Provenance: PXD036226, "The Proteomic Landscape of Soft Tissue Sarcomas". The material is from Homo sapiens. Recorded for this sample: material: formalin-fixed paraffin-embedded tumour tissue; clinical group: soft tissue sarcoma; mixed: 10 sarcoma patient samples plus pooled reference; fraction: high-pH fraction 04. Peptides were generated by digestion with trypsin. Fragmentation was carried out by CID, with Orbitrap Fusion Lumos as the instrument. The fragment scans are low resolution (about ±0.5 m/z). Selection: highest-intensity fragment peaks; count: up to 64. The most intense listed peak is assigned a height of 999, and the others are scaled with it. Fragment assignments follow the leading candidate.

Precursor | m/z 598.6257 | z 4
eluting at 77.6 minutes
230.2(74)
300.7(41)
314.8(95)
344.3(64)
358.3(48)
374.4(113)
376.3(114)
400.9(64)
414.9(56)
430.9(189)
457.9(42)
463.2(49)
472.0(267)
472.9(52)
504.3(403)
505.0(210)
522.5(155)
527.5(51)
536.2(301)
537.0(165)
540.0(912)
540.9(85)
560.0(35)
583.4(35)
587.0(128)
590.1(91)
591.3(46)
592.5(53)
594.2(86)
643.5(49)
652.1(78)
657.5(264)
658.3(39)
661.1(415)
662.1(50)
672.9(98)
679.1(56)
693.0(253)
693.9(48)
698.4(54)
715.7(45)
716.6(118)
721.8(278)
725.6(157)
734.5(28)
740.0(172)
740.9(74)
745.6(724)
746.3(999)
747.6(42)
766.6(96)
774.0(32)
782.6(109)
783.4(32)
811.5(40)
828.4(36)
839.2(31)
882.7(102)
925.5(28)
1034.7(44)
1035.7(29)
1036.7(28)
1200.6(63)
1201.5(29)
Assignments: none made
Leading candidate: unassigned
Measured neutral mass: 2390.474 Da